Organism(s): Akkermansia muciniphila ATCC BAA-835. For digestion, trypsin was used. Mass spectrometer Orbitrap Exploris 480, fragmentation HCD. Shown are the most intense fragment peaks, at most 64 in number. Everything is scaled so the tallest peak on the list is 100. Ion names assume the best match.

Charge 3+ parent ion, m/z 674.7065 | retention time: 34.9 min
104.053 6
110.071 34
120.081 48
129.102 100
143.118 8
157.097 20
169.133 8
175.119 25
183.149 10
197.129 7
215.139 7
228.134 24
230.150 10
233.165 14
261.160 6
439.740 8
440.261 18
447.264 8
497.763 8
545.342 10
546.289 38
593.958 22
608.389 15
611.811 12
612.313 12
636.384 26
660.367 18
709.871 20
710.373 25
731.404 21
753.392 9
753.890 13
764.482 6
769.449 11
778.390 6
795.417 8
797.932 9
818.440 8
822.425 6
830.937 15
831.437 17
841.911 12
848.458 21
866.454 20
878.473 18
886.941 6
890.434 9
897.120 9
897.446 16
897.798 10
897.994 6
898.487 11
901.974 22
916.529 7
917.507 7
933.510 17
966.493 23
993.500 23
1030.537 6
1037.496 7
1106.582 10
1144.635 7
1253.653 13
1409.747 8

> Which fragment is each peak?
120.081 = immonium F; 129.102 = a2; 157.097 = b2; 175.119 = y1; 228.134 = b3; 233.165 = internal FL-CO; 261.160 = internal FL; 439.740 = y7^2+; 545.342 = y4; 660.367 = y5; 731.404 = y6; 769.449 = b9; 797.932 = y14^2+; 848.458 = y15^2+; 878.473 = y7; 897.994 = y16^2+; 916.529 = b10; 933.510 = y17^2+; 993.500 = y8; 1106.582 = y9; 1144.635 = b12; 1253.653 = y10; 1409.747 = y12

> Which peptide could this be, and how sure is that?
GVAVTGKGVFLDFADEIKR
Match confidence: high
Looks chimeric with: SRPVPVKEAAALYRLHELMFPDR (4+, m/z 674.62): 440.261 = b4; 636.384 = b6; 764.482 = b7; 778.390 = y6